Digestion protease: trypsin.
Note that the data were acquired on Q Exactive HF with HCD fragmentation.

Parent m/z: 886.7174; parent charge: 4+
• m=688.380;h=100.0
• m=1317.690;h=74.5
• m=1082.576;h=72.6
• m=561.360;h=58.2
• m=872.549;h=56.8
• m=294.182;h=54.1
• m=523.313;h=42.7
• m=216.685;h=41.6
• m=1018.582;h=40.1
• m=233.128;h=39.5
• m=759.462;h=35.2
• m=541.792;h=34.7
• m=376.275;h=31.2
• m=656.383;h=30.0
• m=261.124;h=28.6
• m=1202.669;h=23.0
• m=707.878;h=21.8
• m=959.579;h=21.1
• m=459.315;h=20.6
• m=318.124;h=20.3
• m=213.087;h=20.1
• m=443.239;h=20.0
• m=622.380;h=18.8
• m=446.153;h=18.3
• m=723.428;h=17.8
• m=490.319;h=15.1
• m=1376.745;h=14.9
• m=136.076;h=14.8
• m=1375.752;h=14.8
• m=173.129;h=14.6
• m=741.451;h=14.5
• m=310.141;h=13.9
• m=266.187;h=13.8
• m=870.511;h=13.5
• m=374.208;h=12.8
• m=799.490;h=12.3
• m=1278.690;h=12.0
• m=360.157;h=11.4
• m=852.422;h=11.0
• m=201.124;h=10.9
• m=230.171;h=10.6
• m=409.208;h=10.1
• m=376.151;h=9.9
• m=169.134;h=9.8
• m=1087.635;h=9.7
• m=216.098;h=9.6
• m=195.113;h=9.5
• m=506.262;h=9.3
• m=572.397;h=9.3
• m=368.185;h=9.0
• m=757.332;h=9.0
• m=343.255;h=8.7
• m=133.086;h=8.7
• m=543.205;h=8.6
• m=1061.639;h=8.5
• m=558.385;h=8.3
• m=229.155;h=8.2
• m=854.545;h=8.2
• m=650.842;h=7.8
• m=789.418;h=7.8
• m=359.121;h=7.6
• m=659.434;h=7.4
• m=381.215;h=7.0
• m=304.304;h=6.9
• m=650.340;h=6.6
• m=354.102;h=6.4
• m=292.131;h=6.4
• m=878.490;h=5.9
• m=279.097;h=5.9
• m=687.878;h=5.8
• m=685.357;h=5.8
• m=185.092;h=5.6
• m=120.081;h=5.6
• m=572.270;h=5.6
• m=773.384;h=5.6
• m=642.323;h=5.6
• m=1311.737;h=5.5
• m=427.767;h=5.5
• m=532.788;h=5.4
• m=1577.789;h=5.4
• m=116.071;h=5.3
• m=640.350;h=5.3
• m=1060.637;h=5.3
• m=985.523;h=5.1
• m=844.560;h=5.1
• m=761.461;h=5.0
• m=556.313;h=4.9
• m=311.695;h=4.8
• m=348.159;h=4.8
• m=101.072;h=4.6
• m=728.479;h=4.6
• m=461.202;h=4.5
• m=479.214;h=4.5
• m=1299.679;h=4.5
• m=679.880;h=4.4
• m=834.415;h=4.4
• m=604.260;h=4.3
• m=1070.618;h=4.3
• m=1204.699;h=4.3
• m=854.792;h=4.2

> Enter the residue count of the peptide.
Length: 27 residues.

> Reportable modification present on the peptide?
Yes, the peptide bears a TMT 6/10/11-plex tag on the N-terminus, oxidation on M26 and a TMT 6/10/11-plex tag on K27.

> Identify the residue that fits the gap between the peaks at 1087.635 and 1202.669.
The peaks are 115.034 apart, matching aspartate (D) with residue mass 115.027.

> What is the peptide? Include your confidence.
(+229.16)-LFAPTLSQDDPYLSIYDPPVPDFTVM(+15.99)K(+229.16)
Match probability: 0.99

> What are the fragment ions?
101.072 is Q immonium, 120.081 is F immonium, 136.076 is Y immonium, 173.129 is internal LS-28, 185.092 is internal DP-28, 195.113 is internal PP, 201.124 is internal LS, 213.087 is internal DP, 216.098 is internal SQ, 230.171 is whole tag, 233.128 is internal PY-28, 261.124 is internal PY, 279.097 is internal YD, 294.182 is internal PPV, 310.141 is internal DPP, 311.695 is y3^2, 343.255 is b1, 348.159 is internal TVM(+15.99), 359.121 is internal QDD, 360.157 is internal PDF, 374.208 is internal PYL, 376.151 is internal DPY, 376.275 is y1, 409.208 is internal DPPV, 446.153 is internal SQDD, 459.315 is y2-64, 461.202 is internal PDFT, 479.214 is internal SIYD, 490.319 is b2, 506.262 is internal PPVPD, 523.313 is y2, 532.788 is y7-18^2, 541.792 is y7^2, 558.385 is y3-64, 561.360 is b3, 622.380 is y3, 656.383 is y10-64^2, 659.434 is y4-64, 688.380 is y10^2, 723.428 is y4, 741.451 is b5-18, 759.462 is b5, 872.549 is b6, 959.579 is b7, 985.523 is y6, 1018.582 is y7-64, 1070.618 is b8-17, 1082.576 is y7, 1087.635 is b8, 1202.669 is b9, 1278.690 is y9, 1299.679 is b10-18, 1317.690 is b10, 1375.752 is y10, 1376.745 is y10 isotope